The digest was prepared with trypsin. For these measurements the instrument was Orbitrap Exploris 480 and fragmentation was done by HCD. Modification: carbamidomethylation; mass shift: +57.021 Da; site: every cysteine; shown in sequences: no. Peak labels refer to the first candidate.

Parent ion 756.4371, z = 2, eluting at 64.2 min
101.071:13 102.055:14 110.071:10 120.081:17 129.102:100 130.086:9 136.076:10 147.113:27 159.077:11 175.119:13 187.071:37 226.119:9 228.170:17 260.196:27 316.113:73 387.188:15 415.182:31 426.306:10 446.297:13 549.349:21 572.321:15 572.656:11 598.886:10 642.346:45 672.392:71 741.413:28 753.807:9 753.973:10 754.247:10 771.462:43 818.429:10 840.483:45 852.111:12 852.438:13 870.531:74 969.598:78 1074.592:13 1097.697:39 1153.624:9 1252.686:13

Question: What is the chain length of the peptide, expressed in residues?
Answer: A total of 14 residues.

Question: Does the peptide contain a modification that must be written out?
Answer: None to report.

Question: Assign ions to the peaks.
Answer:
y1: 147.113
y2: 260.196
y4: 446.297
y6: 672.392
y7: 771.462
y8: 870.531
y9: 969.598
y10: 1097.697
y10(2+): 549.349
y11(2+): 598.886
b2: 187.071
b3: 316.113
b4: 415.182
b6: 642.346
b7: 741.413
b8: 840.483
b12: 1252.686
y1-18: 129.102
y1-17: 130.086
a2: 159.077
a4: 387.188
internal VK: 228.170
internal VKVV: 426.306
E immonium: 102.055

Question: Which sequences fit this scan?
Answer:
#1 GEEVKVVVPESVLK: 99%